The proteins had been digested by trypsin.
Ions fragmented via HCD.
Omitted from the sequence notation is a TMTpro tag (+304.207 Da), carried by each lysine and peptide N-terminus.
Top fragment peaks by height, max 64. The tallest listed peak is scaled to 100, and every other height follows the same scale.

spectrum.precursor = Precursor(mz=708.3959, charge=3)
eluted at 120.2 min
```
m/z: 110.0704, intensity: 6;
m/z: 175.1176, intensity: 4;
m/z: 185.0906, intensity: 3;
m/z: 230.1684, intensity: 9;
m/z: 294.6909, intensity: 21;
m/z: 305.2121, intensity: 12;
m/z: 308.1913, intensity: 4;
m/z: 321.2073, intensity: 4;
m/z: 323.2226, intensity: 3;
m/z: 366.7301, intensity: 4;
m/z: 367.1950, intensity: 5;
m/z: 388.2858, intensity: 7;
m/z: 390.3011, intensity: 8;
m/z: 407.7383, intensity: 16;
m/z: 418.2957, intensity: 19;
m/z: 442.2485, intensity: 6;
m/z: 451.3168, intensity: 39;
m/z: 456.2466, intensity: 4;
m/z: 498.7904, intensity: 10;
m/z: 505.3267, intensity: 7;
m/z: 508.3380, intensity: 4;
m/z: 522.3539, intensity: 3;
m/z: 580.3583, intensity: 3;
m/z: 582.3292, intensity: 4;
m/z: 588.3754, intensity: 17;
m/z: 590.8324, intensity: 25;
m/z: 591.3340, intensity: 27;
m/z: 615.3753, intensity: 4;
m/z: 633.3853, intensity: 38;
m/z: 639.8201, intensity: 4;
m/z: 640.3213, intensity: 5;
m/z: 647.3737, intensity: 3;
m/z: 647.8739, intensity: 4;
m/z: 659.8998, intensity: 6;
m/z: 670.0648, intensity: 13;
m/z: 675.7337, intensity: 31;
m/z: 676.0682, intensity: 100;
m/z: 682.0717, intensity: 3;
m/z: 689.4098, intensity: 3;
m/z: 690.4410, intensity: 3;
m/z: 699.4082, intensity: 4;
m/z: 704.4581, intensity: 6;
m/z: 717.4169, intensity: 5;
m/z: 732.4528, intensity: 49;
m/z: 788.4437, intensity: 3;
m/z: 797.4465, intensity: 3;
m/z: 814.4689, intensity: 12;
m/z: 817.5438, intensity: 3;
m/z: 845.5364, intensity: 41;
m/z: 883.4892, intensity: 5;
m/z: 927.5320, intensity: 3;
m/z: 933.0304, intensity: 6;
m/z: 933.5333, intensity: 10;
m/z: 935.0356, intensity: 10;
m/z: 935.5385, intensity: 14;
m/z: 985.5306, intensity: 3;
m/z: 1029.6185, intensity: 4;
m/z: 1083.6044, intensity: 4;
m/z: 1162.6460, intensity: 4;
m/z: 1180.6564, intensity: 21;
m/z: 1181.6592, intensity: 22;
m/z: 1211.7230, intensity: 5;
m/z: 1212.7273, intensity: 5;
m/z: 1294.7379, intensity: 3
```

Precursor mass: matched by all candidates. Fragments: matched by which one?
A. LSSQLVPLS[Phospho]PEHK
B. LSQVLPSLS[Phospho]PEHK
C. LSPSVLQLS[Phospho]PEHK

Which one? B, LSQVLPSLS[Phospho]PEHK.

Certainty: 0.99
Fragment assignments: 451.3168 is y1; 588.3754 is y2; 294.6909 is y2 2+; 717.4169 is y3; 814.4689 is y4; 407.7383 is y4 2+; 639.8201 is y8 2+; 418.2957 is b1; 505.3267 is b2; 633.3853 is b3; 732.4528 is b4; 845.5364 is b5; 1029.6185 is b7; 699.4082 is y3-H2O; 797.4465 is y4-NH3; 883.4892 is y5-H3PO4; 442.2485 is y5-H3PO4 2+; 498.7904 is y6-H3PO4 2+; 1083.6044 is y7-H3PO4; 1180.6564 is y8-H3PO4; 590.8324 is y8-H3PO4 2+; 647.3737 is y9-H3PO4 2+; 615.3753 is b3-H2O; 1211.7230 is b9-H3PO4; 390.3011 is a1; 704.4581 is a4; 817.5438 is a5; 675.7337 is p-H3PO4 3+; 185.0906 is int PS; 110.0704 is H immonium; 305.2121 is whole tag; 591.3340 is y8-H3PO4 2+ iso1; 640.3213 is y8 2+ iso1; 647.8739 is y9-H3PO4 2+ iso1; 1181.6592 is y8-H3PO4 iso1; 1212.7273 is b9-H3PO4 iso1